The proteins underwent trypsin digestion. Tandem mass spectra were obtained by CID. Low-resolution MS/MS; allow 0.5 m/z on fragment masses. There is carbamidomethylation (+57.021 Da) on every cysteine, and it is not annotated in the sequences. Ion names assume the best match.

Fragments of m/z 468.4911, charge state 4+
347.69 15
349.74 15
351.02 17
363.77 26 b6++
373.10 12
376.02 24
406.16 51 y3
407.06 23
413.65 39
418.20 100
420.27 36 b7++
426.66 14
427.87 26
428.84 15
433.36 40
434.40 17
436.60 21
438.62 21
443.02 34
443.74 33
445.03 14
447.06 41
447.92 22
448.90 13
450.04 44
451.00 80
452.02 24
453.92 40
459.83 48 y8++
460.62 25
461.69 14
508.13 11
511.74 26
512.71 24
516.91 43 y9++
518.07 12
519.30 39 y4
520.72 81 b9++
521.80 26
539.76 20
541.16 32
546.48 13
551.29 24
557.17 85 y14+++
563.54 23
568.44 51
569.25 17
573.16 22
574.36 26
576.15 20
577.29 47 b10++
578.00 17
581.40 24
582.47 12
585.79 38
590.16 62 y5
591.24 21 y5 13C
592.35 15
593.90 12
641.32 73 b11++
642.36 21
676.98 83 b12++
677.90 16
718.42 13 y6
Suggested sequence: SDDRDHLNSLQALMKK (99%)
PTMs: none
Theoretical neutral mass: 1869.9367 Da
Precursor error: -0.7 ppm
Explained intensity: 35%
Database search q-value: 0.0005
Neutral mass: 1869.935 Da
Residues whose order the peaks leave open: S1-D2, D3-H6, M14-K16